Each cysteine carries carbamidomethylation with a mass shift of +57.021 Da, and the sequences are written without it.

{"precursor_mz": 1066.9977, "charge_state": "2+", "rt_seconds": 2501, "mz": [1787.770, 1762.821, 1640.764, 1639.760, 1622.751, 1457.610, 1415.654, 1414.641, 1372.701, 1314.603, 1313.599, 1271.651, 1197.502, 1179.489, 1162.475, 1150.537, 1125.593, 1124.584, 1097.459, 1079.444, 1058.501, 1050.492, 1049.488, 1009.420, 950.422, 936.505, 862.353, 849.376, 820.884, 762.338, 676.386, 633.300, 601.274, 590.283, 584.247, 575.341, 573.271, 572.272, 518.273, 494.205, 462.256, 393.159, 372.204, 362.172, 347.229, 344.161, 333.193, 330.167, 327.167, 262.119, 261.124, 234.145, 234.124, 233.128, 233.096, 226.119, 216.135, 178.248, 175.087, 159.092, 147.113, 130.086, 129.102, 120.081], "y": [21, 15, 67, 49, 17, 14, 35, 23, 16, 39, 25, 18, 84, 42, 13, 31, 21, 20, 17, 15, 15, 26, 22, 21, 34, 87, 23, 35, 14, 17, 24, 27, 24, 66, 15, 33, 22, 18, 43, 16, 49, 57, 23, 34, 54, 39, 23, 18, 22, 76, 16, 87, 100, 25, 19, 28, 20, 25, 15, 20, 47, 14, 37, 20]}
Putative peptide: KGWNDCTFSTPYTLDLSK
Confidence: 99%
Competing matches: -
Modified residues: only the fixed ones
Molecular formula: C95H141N23O31S
Theoretical neutral mass: 2131.9885 Da
Error: -3.6 ppm
Precursor neutral mass: 2131.981 Da
Matched peaks: y1 147.113, y2 234.145, y3 347.229, y4 462.256, y5 575.341, y6 676.386, y8 936.505, y10 1124.584, y11 1271.651, y12 1372.701, b3 372.204, b5 601.274, b7 862.353, b8 1009.420, b10 1197.502, b12 1457.610, y1-H2O 129.102, y1-NH3 130.086, y2-H2O 216.135, b5-NH3 584.247, b10-H2O 1179.489, internal PY-CO 233.128, internal PY 261.124, internal TLD 330.167, internal TPY-H2O 344.161, internal TPY 362.172, internal PYTLD 590.283, imm F 120.081, imm W 159.092, y10 isotope 1125.593
Likely co-fragmented peptide: NFMTPQTYTVTSEDGQWK/2 at m/z 1066.98, with b2 262.119, y2 333.193, b3 393.159, b4 494.205, y4 518.273, y5 633.300, y6 762.338, y7 849.376, y8 950.422, y9 1049.488, y10 1150.537, y11 1313.599, y12 1414.641, y14 1639.760

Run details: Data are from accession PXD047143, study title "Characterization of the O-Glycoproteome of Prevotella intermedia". Organism: Prevotella intermedia ATCC 25611 = DSM 20706. Sample conditions: strain: ATCC 25611. Cleavage enzyme: trypsin. Note that the instrument was Orbitrap Fusion Lumos.